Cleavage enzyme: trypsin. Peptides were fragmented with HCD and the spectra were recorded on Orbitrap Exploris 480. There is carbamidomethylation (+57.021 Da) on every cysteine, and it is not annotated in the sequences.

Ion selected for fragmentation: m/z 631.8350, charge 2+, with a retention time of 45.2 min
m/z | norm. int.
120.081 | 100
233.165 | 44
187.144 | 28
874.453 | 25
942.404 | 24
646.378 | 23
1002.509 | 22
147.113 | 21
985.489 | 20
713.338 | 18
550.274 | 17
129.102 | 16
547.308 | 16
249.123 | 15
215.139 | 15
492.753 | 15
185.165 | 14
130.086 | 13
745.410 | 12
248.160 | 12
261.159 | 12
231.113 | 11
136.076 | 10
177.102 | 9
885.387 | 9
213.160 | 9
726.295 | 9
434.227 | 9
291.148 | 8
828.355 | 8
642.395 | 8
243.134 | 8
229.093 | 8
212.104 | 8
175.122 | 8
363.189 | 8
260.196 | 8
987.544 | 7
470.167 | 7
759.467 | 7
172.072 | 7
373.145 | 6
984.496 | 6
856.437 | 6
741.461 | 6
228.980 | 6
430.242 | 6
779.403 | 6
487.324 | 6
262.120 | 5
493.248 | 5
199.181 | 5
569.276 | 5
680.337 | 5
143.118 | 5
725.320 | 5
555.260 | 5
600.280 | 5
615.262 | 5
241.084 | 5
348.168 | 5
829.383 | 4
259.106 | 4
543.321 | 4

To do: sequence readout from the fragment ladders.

The neutral mass is 1261.655 Da for the 2+ precursor at m/z 631.8350.

y series, C-terminal residue first, counted from water plus a proton (19.018):
y1 147.113: +128.095 = K
y2 260.196: +113.083 = L/I
y4 487.324: +227.128 = a mass that would fit A + R, or L/I + N, or Q + V
y6 745.410: +258.086 = possibly E + E
y7 874.453: +129.043 = E
y8 1002.509: +128.056 = Q
From the final y ion to the full peptide (MH+): 260.15 = a mass that would fit F + L/I

The steps fix <260.15>QE<258.086><227.128>LK, where a mass stands for residues that they leave open. Mass does not tell L from I, so L stands for either.

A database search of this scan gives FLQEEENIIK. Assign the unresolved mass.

260.15: FL, 260.152 by calculation
258.086: EE, 258.085 by calculation
227.128: NI, 227.127 by calculation
Peptide mass: 1261.655 Da (calculated).

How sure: very high
Annotation:
- y1, 147.113
- y2, 260.196
- y4, 487.324
- y6, 745.410
- y7, 874.453
- y8, 1002.509
- b2, 261.159
- y1-H2O, 129.102
- y1-NH3, 130.086
- y7-H2O, 856.437
- y8-H2O, 984.496
- y8-NH3, 985.489
- y8-H2O(2+), 492.753
- y8-NH3(2+), 493.248
- a2, 233.165
- imm F, 120.081
Further peaks fit a co-eluting peptide: EFNNIVLADTK (2+, m/z 632.33): y2 248.160, y3 363.189, y4 434.227, y5 547.308, y6 646.378, y7 759.467, y9 987.544